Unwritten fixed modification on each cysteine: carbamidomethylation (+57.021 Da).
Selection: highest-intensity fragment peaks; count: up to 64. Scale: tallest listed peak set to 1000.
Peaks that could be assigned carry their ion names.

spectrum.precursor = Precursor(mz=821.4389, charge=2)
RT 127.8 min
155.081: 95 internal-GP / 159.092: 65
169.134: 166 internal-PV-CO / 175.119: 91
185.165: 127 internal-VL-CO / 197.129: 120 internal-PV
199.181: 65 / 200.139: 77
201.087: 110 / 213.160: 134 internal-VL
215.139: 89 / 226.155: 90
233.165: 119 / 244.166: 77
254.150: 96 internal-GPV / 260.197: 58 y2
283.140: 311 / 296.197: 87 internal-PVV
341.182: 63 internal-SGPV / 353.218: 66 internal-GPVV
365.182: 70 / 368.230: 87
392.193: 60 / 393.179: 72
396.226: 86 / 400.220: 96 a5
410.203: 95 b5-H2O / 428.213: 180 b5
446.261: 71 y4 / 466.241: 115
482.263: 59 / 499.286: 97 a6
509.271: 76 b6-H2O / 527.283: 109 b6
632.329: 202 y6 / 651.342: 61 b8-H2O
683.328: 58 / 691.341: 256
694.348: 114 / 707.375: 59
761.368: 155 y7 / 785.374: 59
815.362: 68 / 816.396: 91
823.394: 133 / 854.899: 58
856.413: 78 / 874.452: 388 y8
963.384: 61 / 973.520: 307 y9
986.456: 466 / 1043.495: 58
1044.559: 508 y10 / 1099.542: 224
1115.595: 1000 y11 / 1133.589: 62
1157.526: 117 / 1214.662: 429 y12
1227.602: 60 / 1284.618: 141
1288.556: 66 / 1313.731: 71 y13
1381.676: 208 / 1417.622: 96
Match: SSGPVVAAVLEGEDAIK
Est. probability: 0.99
Modified residues: none | Molecular formula: C71H120N18O26 | Monoisotopic mass: 1640.8621 Da | Precursor mass error: +0.7 ppm | Intensity explained: 54% | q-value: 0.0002 | Protein's organism: Aquifex aeolicus

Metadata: Material from Aquifex aeolicus was analysed. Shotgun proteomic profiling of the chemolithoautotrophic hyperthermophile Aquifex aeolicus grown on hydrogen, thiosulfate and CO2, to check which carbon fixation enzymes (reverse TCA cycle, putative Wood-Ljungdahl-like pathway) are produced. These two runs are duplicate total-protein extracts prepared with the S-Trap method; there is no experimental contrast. Experimental condition: strain: VF5; material: cells; medium: SME mineral medium with thiosulfate under H2/CO2; time: late exponential phase; extract: total protein extract (5% SDS), S-Trap digestion. The proteins were cleaved with trypsin. Tandem mass spectra were obtained on Q Exactive by means of HCD fragmentation.